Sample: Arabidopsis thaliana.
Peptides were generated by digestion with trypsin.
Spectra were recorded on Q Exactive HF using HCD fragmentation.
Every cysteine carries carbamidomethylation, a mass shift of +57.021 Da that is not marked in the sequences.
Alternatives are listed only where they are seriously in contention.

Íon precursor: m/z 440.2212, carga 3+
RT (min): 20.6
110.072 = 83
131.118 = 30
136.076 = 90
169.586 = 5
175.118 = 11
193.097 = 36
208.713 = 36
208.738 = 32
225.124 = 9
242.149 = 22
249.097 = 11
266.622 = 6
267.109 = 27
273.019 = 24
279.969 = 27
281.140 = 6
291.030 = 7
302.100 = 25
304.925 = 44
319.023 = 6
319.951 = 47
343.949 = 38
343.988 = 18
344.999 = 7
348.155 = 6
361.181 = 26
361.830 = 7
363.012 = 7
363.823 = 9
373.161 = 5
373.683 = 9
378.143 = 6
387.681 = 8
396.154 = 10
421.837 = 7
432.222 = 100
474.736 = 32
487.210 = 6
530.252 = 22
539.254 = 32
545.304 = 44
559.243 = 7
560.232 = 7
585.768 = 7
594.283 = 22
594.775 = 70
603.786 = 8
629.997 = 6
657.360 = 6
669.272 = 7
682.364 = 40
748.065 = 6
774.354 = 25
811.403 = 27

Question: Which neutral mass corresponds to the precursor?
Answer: 1317.642 Da = 3 × (m/z − 1.00728).

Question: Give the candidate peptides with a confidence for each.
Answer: LQEHEHIAGER
Reliability: confident, 99%

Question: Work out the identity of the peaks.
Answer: 110.07 -> imm H, 175.12 -> y1, 225.12 -> b2-NH3, 242.15 -> b2, 249.10 -> int EH-H2O, 267.11 -> int EH, 361.18 -> y3, 378.14 -> int EHE-H2O, 387.68 -> b6++, 396.15 -> int EHE, 432.22 -> y4, 474.74 -> y8++, 530.25 -> y9-H2O++, 539.25 -> y9++, 545.30 -> y5, 594.28 -> y10-H2O++, 594.78 -> y10-NH3++, 682.36 -> y6, 774.35 -> b6, 811.40 -> y7